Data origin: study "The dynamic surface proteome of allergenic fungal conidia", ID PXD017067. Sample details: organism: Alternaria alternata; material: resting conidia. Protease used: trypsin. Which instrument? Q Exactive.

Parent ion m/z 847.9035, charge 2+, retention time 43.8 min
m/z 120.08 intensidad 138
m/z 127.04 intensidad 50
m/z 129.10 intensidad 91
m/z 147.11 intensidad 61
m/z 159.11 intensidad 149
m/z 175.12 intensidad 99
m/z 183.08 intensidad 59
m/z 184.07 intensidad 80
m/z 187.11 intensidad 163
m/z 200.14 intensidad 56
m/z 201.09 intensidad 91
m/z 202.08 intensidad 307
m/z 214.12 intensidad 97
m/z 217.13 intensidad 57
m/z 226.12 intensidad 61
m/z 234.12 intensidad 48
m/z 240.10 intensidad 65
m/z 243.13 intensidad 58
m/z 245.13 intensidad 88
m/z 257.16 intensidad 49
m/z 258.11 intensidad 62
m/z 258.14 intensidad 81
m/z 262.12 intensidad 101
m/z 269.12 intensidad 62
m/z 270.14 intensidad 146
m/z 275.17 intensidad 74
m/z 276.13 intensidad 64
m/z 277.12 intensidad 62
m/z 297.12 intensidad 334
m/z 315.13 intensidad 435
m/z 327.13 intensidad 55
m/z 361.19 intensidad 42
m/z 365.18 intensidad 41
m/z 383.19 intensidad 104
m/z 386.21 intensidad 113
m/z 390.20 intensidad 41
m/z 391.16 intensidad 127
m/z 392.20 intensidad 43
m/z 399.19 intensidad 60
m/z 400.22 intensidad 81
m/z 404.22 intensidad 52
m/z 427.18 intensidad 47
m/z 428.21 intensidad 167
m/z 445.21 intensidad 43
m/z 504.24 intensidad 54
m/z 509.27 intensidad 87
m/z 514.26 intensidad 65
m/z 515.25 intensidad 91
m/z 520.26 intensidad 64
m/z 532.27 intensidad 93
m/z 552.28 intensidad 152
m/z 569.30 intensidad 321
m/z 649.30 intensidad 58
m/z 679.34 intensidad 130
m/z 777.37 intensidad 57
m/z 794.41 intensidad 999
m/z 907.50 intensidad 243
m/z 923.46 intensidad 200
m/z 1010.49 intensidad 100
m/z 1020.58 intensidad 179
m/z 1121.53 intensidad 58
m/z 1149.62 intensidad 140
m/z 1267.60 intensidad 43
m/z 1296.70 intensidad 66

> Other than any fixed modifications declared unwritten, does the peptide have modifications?
Yes. What should be reported: acetylation on the N-terminus.

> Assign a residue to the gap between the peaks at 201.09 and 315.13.
The observed gap, 114.04, agrees with the residue mass of asparagine (N), 114.04.

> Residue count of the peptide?
The peptide has 14 residues.

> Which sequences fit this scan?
{"(ac)-ASNIEQSPFFQEQK": "very strong, 99%"}

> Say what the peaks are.
147.11 = y1, 275.17 = y2, 404.22 = y3, 532.27 = y4, 679.34 = y5, 923.46 = y7, 1010.49 = y8, 1267.60 = y10, 201.09 = b2, 315.13 = b3, 428.21 = b4, 129.10 = y1-H2O, 257.16 = y2-H2O, 258.14 = y2-NH3, 386.21 = y3-H2O, 514.26 = y4-H2O, 515.25 = y4-NH3, 1121.53 = y9-NH3, 183.08 = b2-H2O, 297.12 = b3-H2O, 520.26 = PFFQ internal, 649.30 = PFFQE internal, 120.08 = Imm-F
Probably co-isolated: SVVNFELLPQPPAER (2+), giving 175.12 = y1, 187.11 = b2, 400.22 = b4, 569.30 = y5, 794.41 = y7, 907.50 = y8, 1020.58 = y9, 1149.62 = y10, 1296.70 = y11